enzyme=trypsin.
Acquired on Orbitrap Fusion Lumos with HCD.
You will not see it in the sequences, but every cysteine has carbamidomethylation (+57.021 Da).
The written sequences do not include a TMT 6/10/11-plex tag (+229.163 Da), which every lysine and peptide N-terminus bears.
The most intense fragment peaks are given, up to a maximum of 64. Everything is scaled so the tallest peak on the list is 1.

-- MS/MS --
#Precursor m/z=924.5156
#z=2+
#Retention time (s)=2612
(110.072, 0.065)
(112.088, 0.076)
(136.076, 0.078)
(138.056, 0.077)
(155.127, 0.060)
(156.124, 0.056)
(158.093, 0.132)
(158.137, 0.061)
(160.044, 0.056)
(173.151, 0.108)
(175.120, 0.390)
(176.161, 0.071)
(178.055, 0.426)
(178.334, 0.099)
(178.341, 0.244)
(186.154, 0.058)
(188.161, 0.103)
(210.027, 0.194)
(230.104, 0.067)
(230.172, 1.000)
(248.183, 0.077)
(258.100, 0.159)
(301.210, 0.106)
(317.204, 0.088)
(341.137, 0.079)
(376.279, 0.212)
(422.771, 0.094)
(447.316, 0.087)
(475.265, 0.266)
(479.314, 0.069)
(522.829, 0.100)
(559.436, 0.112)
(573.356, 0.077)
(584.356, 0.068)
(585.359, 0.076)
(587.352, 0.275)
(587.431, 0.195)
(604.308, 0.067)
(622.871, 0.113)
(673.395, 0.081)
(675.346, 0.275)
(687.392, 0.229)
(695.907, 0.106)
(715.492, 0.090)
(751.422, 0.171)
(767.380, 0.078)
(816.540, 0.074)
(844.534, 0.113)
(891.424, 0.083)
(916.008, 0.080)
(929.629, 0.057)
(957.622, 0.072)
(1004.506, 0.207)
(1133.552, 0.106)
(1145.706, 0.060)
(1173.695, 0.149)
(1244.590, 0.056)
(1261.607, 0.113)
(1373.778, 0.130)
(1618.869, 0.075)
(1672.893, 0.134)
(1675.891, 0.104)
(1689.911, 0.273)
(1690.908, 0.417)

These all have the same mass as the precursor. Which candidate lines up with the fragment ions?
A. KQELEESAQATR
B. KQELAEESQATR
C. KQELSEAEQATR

C

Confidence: 99%
Peak annotations: 112.088: R-NH3 immonium | 158.093: y1-NH3+ | 175.120: y1+ | 230.172: tag ion | 475.265: y4+ | 559.436: a1+ | 587.352: b6++ | 587.431: b1+ | 604.308: y5+ | 622.871: b7++ | 675.346: y6+ | 687.392: b8++ | 715.492: b2+ | 751.422: b9++ | 816.540: a3+ | 844.534: b3+ | 891.424: y8+ | 916.008: precursor-NH3++ | 929.629: a4+ | 957.622: b4+ | 1004.506: y9+ | 1133.552: y10+ | 1145.706: a6+ | 1173.695: b6+ | 1244.590: y11-NH3+ | 1261.607: y11+ | 1373.778: b8+